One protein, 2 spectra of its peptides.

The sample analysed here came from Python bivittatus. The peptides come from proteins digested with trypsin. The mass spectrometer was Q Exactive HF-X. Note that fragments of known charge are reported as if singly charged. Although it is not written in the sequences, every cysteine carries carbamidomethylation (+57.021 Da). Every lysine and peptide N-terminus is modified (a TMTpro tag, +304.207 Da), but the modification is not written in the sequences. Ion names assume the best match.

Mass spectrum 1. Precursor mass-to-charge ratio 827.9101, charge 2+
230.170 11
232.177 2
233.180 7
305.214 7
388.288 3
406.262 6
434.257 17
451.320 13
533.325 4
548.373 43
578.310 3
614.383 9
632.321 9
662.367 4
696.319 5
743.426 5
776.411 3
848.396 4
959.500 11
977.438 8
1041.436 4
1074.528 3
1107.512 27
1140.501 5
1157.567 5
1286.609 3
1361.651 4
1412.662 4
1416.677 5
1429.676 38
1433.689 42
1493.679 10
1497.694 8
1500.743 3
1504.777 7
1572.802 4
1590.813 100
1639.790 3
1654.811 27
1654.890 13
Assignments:
cleaved tag	305.214
a1	406.262
b1	434.257
y1	451.320
y2	614.383
b3-CH4SO	632.321
b3	696.319
y3	743.426
b5-CH4SO	848.396
y5	959.500
b6-CH4SO	977.438
b6	1041.436
y6	1074.528
b7-CH4SO	1140.501
y7-CH4SO	1157.567
precursor	1654.811
Plausible peptides: {"EM(ox)DSEEYK": 0.99}

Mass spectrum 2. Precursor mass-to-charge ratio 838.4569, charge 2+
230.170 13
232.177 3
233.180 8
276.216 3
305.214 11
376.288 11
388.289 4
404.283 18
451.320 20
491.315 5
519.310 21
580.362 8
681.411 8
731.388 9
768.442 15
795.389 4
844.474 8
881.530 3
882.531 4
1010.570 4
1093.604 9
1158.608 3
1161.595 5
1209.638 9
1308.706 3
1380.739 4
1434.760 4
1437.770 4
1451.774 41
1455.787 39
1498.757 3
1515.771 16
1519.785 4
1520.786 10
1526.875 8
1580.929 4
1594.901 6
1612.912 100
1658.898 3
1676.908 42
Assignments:
cleaved tag	305.214
a1	376.288
b1	404.283
y1	451.320
a2	491.315
b2	519.310
y2	580.362
y3	681.411
b4-CH4SO	731.388
y4	768.442
b4	795.389
b5-CH4SO	844.474
y5	881.530
y6	1010.570
y7-CH4SO	1093.604
b8-CH4SO	1161.595
Plausible peptides: {"VDM(ox)ELSTEK": 0.99}

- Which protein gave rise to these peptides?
  A-kinase anchor protein 12 isoform X1 (AKAP12, A0A9F3QTQ0).